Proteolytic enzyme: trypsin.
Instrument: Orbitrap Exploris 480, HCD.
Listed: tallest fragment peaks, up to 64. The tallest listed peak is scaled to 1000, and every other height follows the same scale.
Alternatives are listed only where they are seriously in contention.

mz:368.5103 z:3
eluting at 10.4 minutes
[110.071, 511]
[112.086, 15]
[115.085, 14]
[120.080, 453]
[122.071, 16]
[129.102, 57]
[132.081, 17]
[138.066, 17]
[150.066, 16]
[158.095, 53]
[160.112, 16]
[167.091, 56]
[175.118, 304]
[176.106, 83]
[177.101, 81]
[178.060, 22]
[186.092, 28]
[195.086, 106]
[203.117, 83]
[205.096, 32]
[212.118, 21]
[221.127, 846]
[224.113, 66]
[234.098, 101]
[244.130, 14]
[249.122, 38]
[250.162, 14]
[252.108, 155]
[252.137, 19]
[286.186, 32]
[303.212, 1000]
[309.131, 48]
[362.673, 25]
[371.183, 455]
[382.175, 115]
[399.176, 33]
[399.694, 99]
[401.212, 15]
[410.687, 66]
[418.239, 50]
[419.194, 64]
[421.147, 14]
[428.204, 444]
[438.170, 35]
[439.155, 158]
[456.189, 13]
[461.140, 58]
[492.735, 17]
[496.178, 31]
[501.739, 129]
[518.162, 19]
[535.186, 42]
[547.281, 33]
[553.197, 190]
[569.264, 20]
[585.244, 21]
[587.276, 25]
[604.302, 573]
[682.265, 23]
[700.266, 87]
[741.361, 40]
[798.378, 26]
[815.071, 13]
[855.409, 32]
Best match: TFGGHGEDKR
P(correct): 99%
Close rivals: -
Molecular formula: C46H70N16O16 | Intensity explained: 80% | Cleavages seen: 9 of 9 | Neutral mass: 1102.509 Da | Order not fixed by the main ion series: none
Peak identities: y2 = 303.212, a2 = 221.127, y5 = 604.302, imm. H = 110.071, y6 2+ = 371.183, imm. F = 120.080, y8 2+ = 428.204, y1 = 175.118, int HGED = 439.155, int GGH = 252.108, y9 2+ = 501.739, int GH = 195.086, y7 2+ = 399.694, int FG-CO = 177.101, int GH-CO = 167.091, y3 = 418.239, int GGHG = 309.131, y6 = 741.361, b2 = 249.122, y4 = 547.281, int FGGH = 399.176, y2-NH3 = 286.186, int FG = 205.096, y8 = 855.409, y7 = 798.378, y5-NH3 = 587.276, y6-NH3 2+ = 362.673, y9-H2O 2+ = 492.735, y3-NH3 = 401.212, imm. R-NH3 = 112.086, int DK = 244.130